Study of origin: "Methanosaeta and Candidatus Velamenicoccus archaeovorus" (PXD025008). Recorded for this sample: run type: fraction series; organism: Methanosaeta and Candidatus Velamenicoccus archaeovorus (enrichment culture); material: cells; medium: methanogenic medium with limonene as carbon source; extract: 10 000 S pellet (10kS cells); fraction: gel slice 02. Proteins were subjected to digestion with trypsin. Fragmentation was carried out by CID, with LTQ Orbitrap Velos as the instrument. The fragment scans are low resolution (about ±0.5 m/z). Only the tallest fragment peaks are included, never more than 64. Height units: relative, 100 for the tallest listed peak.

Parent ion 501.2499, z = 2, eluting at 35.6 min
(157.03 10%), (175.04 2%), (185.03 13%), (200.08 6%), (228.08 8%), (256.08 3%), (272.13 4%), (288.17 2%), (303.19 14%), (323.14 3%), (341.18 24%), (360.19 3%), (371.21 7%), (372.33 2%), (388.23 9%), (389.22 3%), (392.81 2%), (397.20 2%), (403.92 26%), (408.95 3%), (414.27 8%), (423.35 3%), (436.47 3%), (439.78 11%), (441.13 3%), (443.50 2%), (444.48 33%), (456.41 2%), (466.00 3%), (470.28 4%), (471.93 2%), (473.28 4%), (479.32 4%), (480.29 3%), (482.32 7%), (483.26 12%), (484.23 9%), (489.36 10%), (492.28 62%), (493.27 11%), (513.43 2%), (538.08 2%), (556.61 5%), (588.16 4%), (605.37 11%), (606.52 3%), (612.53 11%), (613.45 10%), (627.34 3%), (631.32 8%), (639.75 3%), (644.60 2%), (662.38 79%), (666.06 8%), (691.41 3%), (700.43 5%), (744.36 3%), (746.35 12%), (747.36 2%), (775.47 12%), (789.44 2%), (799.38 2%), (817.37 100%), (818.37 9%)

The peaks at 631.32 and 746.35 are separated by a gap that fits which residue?
Delta = 115.03; match: aspartate (D) (residue mass 115.03).

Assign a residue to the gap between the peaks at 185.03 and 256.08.
The match is alanine (A): gap 71.05, residue mass 71.04.

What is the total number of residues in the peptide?
It has 9 residues.

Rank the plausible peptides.
AIADSFYSK (secure)

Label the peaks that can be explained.
397.20 y3; 631.32 y5; 746.35 y6; 817.37 y7; 185.03 b2; 256.08 b3; 371.21 b4; 605.37 b6; 799.38 y7-H2O; 157.03 a2; 228.08 a3; 492.28 prec-H2O++; 372.33 b4 M+1; 606.52 b6 M+1; 747.36 y6 M+1; 818.37 y7 M+1